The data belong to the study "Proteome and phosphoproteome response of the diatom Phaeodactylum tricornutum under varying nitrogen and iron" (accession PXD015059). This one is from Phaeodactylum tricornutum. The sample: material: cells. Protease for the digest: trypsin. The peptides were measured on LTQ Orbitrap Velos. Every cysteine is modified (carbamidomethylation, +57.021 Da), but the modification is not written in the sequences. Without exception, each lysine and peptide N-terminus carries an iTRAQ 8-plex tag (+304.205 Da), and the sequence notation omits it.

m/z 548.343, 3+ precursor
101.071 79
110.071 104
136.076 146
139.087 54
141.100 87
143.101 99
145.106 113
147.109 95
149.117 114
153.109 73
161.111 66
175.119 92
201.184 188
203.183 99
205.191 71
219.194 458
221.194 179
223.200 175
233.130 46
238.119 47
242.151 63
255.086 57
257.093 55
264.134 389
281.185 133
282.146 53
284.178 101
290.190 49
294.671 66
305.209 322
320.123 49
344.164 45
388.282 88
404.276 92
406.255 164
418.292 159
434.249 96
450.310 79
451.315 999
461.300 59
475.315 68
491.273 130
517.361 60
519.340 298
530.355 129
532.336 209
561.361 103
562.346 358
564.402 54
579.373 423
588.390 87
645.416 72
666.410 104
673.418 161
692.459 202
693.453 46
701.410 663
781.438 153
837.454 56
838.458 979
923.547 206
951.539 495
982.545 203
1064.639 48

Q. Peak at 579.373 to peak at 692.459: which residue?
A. The step is 113.086; leucine or isoleucine (L/I) has residue mass 113.084 and matches it.

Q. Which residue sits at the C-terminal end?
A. Lysine, K.

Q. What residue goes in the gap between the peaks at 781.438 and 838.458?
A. Observed 57.020, residue mass 57.021, matched to glycine (G).

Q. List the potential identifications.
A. TLFDGLLQK - 90%

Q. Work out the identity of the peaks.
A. 101.07: immonium Q, 290.19: y_2++, 305.21: cleaved tag, 320.12: internal FDG, 406.26: b_1, 451.32: y_1, 519.34: b_2, 561.36: y_2-H2O, 562.35: y_2-NH3, 579.37: y_2, 666.41: b_3, 692.46: y_3, 781.44: b_4, 838.46: b_5, 923.55: a_6, 951.54: b_6